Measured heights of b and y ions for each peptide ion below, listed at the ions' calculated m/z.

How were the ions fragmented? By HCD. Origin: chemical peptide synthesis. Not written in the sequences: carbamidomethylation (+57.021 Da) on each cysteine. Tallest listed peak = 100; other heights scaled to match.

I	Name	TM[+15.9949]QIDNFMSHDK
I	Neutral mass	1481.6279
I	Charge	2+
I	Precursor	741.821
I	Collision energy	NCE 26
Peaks
147.11  8 "y1"
249.09  69 "b2"
262.14  29 "y2"
377.15  36 "b3"
399.20  9 "y3"
486.23  33 "y4"
490.23  14 "b4"
605.26  11 "b5"
617.27  33 "y5"
617.78  15 "y10++"
691.30  12 "y11++"
878.38  34 "y7"
993.41  94 "y8"
1106.49  47 "y9"
1234.55  100 "y10"

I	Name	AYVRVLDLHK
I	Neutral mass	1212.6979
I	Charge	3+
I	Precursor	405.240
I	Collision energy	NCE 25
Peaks
147.11  4 "y1"
199.13  2 "y3++"
235.11  9 "b2"
245.64  2 "b4++"
256.64  1 "y4++"
284.17  4 "y2"
295.18  1 "b5++"
313.19  1 "y5++"
397.26  11 "y3"
440.77  6 "y7++"
490.31  100 "y8++"
512.28  6 "y4"
534.30  1 "b9++"
571.84  51 "y9++"
589.35  4 "b5"
625.37  2 "y5"
724.44  1 "y6"
817.46  3 "b7"
930.54  1 "b8"

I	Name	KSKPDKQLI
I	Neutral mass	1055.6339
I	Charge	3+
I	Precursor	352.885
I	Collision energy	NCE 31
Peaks
132.10  100 "y1"
216.13  65 "b2"
245.19  12 "y2"
342.71  30 "b6++"
344.23  10 "b3"
357.21  11 "y6++"
406.73  10 "b7++"
463.28  3 "b8++"
501.34  7 "y4"
556.31  33 "b5"
616.37  5 "y5"
713.42  34 "y6"
812.46  7 "b7"

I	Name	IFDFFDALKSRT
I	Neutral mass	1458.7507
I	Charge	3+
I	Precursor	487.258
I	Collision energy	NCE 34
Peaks
246.15  2 "y4++"
261.16  15 "b2"
276.17  6 "y2"
302.69  4 "y5++"
338.21  17 "y6++"
363.20  48 "y3"
376.19  5 "b3"
395.72  26 "y7++"
469.26  67 "y8++"
491.29  68 "y4"
542.79  70 "y9++"
600.31  85 "y10++"
604.38  51 "y5"
673.84  52 "y11++"
675.41  74 "y6"
790.44  100 "y7"
937.51  60 "y8"
1084.58  14 "y9"
1199.61  6 "y10"

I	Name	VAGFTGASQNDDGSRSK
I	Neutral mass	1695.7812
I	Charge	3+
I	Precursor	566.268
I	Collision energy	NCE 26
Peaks
171.11  19 "b2"
228.13  6 "b3"
234.14  1 "y2"
267.65  1 "y5++"
325.17  1 "y6++"
375.20  2 "b4"
382.68  1 "y7++"
439.70  1 "y8++"
476.25  1 "b5"
503.73  1 "y9++"
534.30  5 "y5"
547.25  3 "y10++"
582.77  3 "y11++"
611.28  18 "y12++"
649.33  6 "y6"
661.80  35 "y13++"
691.34  1 "b8"
735.33  9 "y14++"
763.85  100 "y15++"
764.35  70 "y7"
799.36  45 "y16++"
819.40  1 "b9"
878.40  3 "y8"
1006.45  1 "y9"
1093.49  2 "y10"
1164.52  1 "y11"
1221.55  1 "y12"

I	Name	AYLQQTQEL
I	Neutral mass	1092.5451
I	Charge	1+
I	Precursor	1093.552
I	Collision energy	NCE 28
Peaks
132.10  8 "y1"
235.11  86 "b2"
348.19  87 "b3"
389.20  18 "y3"
476.25  89 "b4"
490.25  28 "y4"
604.31  100 "b5"
618.31  52 "y5"
705.36  94 "b6"
746.37  25 "y6"
833.42  42 "b7"
859.45  14 "y7"
962.46  63 "b8"

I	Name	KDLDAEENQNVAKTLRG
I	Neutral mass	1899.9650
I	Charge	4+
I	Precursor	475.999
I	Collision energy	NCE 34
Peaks
232.14  11 "y2"
244.13  25 "b2"
287.69  5 "y5++"
323.21  15 "y6++"
345.22  19 "y3"
357.21  39 "b3"
372.74  12 "y7++"
429.76  20 "y8++"
446.27  79 "y4"
472.24  89 "b4"
493.79  23 "y9++"
543.28  86 "b5"
550.81  65 "y10++"
574.37  42 "y5"
615.33  49 "y11++"
645.40  100 "y6"
672.32  40 "b6"
679.85  10 "y12++"
744.47  28 "y7"
801.36  4 "b7"
858.52  33 "y8"
986.57  5 "y9"

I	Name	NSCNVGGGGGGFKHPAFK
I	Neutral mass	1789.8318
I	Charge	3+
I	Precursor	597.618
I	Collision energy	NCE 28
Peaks
147.11  4 "y1"
202.08  14 "b2"
294.18  7 "y2"
300.17  1 "y5++"
362.11  10 "b3"
365.22  1 "y3"
462.27  16 "y4"
476.16  5 "b4"
523.28  1 "y10++"
551.79  3 "y11++"
575.22  6 "b5"
580.30  12 "y12++"
599.33  4 "y5"
608.81  100 "y13++"
658.35  32 "y14++"
715.37  38 "y15++"
727.42  2 "y6"
795.39  38 "y16++"
838.90  10 "y17++"
1159.60  1 "y12"
1216.62  6 "y13"